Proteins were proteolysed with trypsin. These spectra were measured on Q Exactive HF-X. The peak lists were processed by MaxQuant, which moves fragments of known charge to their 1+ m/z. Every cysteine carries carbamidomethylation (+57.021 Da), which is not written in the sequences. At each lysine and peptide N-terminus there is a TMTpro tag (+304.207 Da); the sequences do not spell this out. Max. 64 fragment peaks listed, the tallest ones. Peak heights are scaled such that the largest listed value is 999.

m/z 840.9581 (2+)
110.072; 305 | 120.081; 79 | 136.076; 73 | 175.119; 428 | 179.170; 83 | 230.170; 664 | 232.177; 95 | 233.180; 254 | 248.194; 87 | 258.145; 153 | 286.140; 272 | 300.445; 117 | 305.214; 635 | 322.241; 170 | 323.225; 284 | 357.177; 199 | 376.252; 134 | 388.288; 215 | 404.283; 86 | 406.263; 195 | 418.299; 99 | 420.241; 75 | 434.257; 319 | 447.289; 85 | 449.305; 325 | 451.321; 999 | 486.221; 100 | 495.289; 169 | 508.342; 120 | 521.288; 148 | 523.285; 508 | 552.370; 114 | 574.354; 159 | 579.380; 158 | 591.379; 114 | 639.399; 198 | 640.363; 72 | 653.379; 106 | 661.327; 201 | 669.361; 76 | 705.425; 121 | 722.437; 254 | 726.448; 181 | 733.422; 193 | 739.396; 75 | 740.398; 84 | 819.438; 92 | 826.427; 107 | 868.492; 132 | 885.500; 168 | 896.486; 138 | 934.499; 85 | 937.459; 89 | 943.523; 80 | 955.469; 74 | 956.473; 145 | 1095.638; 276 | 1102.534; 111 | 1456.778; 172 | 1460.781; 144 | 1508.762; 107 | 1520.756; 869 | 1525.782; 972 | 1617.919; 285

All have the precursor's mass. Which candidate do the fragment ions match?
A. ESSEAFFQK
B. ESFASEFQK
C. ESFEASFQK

Result: B, ESFASEFQK. b and y ions matched to peaks: 7 for A, 9 for B and 7 for C.

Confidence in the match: 0.99
Fragment annotation: y1 (451.321) | y2 (579.380) | y3 (726.448) | b1 (434.257) | b2 (521.288) | b4 (739.396) | b5 (826.427) | b6 (955.469) | b7 (1102.534) | b6-18 (937.459) | a1 (406.263) | a3 (640.363) | imm F (120.081) | cleaved tag (305.214)